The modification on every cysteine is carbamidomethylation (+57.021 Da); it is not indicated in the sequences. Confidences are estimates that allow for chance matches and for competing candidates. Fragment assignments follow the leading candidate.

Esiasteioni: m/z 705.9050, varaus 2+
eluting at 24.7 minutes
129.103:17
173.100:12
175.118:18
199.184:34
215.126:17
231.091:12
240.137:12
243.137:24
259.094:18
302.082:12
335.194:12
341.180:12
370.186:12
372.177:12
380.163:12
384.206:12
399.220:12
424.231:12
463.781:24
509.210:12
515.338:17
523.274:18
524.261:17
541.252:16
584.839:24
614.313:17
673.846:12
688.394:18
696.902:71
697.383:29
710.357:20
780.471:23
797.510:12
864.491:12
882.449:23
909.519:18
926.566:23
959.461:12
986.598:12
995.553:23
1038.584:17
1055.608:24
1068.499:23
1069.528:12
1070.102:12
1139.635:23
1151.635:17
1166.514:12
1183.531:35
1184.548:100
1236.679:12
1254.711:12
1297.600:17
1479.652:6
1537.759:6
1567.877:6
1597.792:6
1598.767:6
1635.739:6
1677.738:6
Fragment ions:
175.118: y1 +R
797.510: y6
926.566: y7 +E
463.781: y7²⁺
1055.608: y8 +E
584.839: y9²⁺ +L
243.137: b2 +EI
614.313: b5 +LEE
1139.635: b9
1236.679: b10 +P
780.471: y6-NH3
909.519: y7-NH3
1038.584: y8-NH3
1151.635: y9-NH3
696.902: parent-H2O²⁺
697.383: parent-NH3²⁺
372.177: int LEE
Sequence: EILEELQKRPR
Chance of being right: 99%
Elemental formula: C61H107N19O19
Precursor error: -2.6 ppm
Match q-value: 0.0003
Protein match: Uncharacterized LOC109058446 (apoa2, A0A8C2GIT7)
Location: 90-100

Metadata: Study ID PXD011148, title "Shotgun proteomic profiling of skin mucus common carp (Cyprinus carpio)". Species of origin: Cyprinus carpio. Sample details: material: skin mucus; treatment: Ichthyophthirius multifiliis exposure by cohabitation; time: 1 day post-exposure; group: exposed 1 day. Cleavage enzyme: trypsin. For these measurements the instrument was TripleTOF 5600.